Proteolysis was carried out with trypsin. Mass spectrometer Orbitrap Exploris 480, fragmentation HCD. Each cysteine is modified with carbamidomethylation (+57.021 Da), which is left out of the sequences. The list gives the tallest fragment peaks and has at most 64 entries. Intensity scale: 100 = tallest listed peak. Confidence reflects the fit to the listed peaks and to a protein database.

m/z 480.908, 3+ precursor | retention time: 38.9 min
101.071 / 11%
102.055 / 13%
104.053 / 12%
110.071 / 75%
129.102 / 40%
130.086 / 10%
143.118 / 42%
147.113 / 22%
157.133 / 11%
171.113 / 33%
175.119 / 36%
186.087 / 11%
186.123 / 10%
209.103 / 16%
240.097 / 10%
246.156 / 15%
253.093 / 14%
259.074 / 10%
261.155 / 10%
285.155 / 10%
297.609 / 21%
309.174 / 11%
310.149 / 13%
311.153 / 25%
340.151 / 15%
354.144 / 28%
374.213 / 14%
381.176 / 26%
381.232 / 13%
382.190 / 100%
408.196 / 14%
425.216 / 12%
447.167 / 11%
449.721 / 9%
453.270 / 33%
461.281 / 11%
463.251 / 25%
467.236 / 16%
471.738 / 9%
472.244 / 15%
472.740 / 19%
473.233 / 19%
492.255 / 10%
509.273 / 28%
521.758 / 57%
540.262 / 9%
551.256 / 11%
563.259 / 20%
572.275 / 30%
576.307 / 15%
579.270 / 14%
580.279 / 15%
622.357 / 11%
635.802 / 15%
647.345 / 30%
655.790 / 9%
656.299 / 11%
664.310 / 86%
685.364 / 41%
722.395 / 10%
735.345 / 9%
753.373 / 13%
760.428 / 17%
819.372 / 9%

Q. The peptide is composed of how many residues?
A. Its length is 12 residues.

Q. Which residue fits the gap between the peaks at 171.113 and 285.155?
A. The gap is 114.042, which matches asparagine (N), residue mass 114.043.

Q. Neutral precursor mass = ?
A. Taking the proton mass 1.00728 off the m/z and then multiplying by 3 gives 1439.702 Da.

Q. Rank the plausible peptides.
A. LGNNPPQEMERR (90%)

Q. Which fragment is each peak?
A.
664.310  y11(2+)
521.758  y8(2+)
143.118  a2
175.119  y1
171.113  b2
473.233  y7(2+)
635.802  y10(2+)
102.055  E immonium
104.053  M immonium
101.071  Q immonium
285.155  b3

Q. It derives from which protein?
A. Transmembrane protein (RL4326, Q1MB70, Rhizobium johnstonii), residues 863 to 874 (shared; other genes: 18).